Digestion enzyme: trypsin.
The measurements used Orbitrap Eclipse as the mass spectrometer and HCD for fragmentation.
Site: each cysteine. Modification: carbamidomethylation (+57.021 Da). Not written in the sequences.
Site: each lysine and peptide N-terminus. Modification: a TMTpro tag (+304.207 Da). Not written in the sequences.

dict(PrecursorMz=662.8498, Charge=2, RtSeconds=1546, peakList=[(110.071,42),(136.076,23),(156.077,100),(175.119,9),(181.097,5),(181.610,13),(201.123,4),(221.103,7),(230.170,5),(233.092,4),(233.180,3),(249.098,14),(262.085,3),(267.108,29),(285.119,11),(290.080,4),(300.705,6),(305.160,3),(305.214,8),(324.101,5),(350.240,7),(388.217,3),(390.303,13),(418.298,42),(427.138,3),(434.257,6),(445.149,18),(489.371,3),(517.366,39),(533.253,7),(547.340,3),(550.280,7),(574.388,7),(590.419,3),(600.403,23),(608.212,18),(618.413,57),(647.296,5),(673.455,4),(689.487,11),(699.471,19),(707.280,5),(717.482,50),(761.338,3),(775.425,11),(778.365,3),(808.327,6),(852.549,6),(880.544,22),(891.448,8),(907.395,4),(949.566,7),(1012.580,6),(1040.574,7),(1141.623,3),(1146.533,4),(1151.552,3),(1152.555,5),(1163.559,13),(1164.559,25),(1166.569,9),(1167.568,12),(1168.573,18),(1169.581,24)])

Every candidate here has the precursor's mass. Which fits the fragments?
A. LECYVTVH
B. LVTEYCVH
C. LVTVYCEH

C.

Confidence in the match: confident, 99%
Assigned peaks: 156.077 (y1), 618.413 (b3), 717.482 (b4), 418.298 (b1), 110.071 (imm. H), 517.366 (b2), 267.108 (y2-18), 600.403 (b3-18), 136.076 (imm. Y), 880.544 (b5), 699.471 (b4-18), 608.212 (y4), 445.149 (y3), 390.303 (a1), 689.487 (a4), 285.119 (y2), 305.214 (whole tag), 1040.574 (b6), 1012.580 (a6), 852.549 (a5), 808.327 (y6), 707.280 (y5), 324.101 (YC internal), 201.123 (VT internal), 907.395 (y7), 290.080 (CE internal), 590.419 (a3), 427.138 (y3-18), 489.371 (a2), 262.085 (CE-28 internal)